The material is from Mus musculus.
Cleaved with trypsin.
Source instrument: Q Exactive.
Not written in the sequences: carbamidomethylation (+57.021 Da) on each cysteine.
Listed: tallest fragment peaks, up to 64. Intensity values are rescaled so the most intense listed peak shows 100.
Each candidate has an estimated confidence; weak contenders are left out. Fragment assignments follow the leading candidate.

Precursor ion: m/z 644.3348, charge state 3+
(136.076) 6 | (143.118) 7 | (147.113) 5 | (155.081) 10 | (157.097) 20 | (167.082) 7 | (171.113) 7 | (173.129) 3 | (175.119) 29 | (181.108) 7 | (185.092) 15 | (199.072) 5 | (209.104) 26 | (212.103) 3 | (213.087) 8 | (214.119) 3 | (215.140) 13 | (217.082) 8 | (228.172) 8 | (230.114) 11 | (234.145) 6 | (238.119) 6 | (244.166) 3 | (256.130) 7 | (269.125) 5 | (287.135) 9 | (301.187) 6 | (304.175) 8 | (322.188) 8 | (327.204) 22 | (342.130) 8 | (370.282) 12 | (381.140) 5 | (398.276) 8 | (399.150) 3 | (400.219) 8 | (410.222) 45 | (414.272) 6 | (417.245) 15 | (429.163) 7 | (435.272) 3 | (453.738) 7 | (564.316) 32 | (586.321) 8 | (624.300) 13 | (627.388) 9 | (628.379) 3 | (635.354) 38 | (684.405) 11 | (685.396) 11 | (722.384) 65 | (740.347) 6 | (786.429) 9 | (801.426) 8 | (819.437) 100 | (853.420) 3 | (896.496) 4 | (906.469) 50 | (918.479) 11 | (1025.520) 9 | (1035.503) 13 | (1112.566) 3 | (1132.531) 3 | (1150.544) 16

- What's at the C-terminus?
  R = arginine.

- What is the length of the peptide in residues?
  18 amino acid residues.

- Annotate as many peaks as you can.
  m/z 175.12: y1 +R
m/z 417.25: y3 +LE
m/z 564.32: y4 +F
m/z 635.35: y5 +A
m/z 722.38: y6 +S
m/z 819.44: y7 +P
m/z 410.22: y7(2+)
m/z 906.47: y8 +S
m/z 453.74: y8(2+)
m/z 1035.50: y9 +E
m/z 1150.54: y10 +D
m/z 624.30: y11(2+) +P
m/z 228.17: b2 +VK
m/z 398.28: b4 +GI
m/z 627.39: b6 +TQ
m/z 684.41: b7 +G
m/z 896.50: b9 +PD
m/z 1025.52: b10 +E
m/z 1112.57: b11 +S
m/z 287.14: y2-17
m/z 400.22: y3-17
m/z 801.43: y7-18
m/z 1132.53: y10-18
m/z 370.28: a4
m/z 143.12: GI-28 internal
m/z 155.08: GP internal
m/z 157.10: SP-28 internal
m/z 167.08: SP-18 internal
m/z 171.11: GI internal
m/z 185.09: SP internal
m/z 199.07: ES-18 internal
m/z 212.10: TQ-18 internal
m/z 213.09: PD internal
m/z 215.14: IT internal
m/z 217.08: ES internal
m/z 230.11: TQ internal
m/z 238.12: PSA-18 internal
m/z 256.13: PSA internal
m/z 342.13: PDE internal
m/z 399.15: GPDE internal
m/z 429.16: PDES internal

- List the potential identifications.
  VKGITQGPDESPSAFLER (very strong, 99%)

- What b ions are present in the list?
  b2, b4, b6, b7, b9, b10 and b11.

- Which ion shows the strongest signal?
  Identity of m/z 819.437: y7 - the last 7 residues (PSAFLER), charge 1+.

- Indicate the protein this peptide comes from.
  Gag-Pol polyprotein (A0A240FAT1), residues 353 to 370; it is shared, with other genes numbering 3.